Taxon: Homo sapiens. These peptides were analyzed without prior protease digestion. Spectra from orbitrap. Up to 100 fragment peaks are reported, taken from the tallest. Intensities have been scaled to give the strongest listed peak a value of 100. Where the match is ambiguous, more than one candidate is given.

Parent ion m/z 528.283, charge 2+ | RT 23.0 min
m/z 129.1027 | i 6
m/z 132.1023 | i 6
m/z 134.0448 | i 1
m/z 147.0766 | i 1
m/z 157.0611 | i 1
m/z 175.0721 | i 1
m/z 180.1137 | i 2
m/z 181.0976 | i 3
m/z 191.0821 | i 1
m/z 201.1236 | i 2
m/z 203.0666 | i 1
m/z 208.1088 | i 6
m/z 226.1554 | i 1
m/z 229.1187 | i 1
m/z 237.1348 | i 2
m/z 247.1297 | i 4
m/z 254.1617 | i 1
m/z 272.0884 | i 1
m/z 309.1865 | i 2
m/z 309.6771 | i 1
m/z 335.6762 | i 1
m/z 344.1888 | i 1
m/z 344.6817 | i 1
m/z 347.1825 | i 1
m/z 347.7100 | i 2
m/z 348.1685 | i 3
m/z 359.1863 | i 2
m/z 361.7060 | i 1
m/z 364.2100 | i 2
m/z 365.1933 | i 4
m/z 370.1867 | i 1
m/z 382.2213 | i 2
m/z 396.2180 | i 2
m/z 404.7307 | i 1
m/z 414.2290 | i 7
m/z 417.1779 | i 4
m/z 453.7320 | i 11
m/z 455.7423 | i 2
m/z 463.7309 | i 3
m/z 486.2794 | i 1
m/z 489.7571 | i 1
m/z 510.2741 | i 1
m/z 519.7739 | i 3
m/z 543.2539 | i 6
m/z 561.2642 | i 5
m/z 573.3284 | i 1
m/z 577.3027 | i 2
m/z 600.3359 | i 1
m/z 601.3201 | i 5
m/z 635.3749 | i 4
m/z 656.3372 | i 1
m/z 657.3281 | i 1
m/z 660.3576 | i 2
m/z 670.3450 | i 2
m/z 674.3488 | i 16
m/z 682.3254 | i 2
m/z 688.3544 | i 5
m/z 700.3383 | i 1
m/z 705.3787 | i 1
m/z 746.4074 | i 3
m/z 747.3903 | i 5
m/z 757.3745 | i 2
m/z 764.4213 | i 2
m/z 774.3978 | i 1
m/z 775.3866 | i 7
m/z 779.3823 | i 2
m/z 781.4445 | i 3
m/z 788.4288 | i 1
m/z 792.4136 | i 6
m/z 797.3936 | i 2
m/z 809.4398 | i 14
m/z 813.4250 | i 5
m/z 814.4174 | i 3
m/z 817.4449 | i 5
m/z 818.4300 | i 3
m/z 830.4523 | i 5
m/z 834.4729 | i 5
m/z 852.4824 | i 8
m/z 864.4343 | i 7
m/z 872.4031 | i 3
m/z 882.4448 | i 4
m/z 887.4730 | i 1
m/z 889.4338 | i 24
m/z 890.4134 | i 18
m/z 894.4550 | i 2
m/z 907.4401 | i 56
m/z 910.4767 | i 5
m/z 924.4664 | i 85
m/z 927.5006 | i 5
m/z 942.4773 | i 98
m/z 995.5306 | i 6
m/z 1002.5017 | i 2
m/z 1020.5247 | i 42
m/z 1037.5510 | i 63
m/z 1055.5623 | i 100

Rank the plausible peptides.
* QPRPRSSDL, 0.99

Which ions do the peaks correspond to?
132.1023  y1
208.1088  b2-H2O
229.1187  y2-H2O
247.1297  y2
309.1865  b5-H2O^2+
309.6771  b5-NH3^2+
361.7060  b6^2+
364.2100  b3-H2O
365.1933  b3-NH3
382.2213  b3
396.2180  b7-H2O^2+
453.7320  b8-H2O^2+
455.7423  y8-NH3^2+
519.7739  precursor-NH3^2+
543.2539  internal PRSSD
635.3749  b5
656.3372  y6-H2O
657.3281  y6-NH3
674.3488  y6
705.3787  b6-NH3
781.4445  a7
792.4136  b7-NH3
809.4398  b7
813.4250  y7-NH3
830.4523  y7
907.4401  b8-NH3
910.4767  y8-NH3
924.4664  b8
927.5006  y8
1055.5623  precursor

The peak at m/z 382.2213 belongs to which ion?
m/z 382.2213 is labelled b3, which refers to the first 3 residues (QPR), charge 1+.

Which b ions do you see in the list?
b3, b5, b6, b7 and b8.

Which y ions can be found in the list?
y1, y2, y6, y7 and y8.